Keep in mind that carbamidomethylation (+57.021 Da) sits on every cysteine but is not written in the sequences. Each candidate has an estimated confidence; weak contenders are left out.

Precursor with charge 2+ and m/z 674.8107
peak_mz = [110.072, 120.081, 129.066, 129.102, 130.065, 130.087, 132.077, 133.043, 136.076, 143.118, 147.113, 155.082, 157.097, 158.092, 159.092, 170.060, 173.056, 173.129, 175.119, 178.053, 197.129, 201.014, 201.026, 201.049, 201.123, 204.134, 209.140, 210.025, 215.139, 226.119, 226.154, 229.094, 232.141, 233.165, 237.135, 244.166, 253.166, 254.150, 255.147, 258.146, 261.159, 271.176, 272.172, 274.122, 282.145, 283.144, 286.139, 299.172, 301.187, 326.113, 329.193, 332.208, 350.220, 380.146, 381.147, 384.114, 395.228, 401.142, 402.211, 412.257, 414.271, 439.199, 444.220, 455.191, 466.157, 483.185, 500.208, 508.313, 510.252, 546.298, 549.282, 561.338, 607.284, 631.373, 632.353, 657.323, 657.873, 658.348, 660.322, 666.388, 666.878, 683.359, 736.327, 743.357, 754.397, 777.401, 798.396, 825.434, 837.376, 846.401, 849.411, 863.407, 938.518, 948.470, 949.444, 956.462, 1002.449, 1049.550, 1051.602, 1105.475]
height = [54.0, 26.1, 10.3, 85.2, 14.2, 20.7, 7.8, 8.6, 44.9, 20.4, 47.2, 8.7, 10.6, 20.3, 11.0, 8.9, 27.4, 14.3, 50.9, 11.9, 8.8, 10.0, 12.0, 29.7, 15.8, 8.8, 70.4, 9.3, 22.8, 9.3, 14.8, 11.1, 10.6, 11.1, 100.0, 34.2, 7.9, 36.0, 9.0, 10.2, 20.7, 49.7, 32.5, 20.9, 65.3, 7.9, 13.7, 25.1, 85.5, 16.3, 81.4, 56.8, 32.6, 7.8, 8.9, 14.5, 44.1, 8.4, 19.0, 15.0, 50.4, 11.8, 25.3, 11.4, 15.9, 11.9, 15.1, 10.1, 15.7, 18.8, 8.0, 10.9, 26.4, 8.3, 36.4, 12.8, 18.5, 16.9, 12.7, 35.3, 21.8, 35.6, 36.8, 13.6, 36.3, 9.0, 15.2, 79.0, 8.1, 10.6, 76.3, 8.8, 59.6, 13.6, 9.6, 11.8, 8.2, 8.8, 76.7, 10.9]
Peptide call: GDNNVIEYN(deam)GPR (confidence 99%)
Mods: deamidation on N9 | Molecular formula: C56H85N17O22 | Calculated mass: 1347.6055 Da | Mass error: +1.0 ppm | Explained intensity: 20% | Bonds covered: 9 of 11 | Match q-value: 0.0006 | From protein: Protein disulfide-isomerase (GEV33_011482, A0A8J6HC11) | Protein positions: 449-460 | Precursor neutral mass: 1347.607 Da
Peaks accounted for:
mz,ion
329.193,y3
849.411,y7
175.119,y1
136.076,imm(Y)
736.327,y6
272.172,y2
173.056,b2
607.284,y5
444.220,y4
158.092,y1-NH3
500.208,b5
384.114,b4-NH3
948.470,y8
483.185,b5-NH3
255.147,y2-NH3
401.142,b4

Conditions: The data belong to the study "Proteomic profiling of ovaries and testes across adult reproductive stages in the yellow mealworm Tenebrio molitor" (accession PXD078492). Organism(s): Tenebrio molitor. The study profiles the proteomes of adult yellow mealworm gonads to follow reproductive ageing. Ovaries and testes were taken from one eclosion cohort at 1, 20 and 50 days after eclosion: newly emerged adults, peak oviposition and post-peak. Experimental condition: material: ovary; time: 1 days post-eclosion. Protein digestion was performed with trypsin. Instrument and fragmentation method: Q Exactive HF, HCD.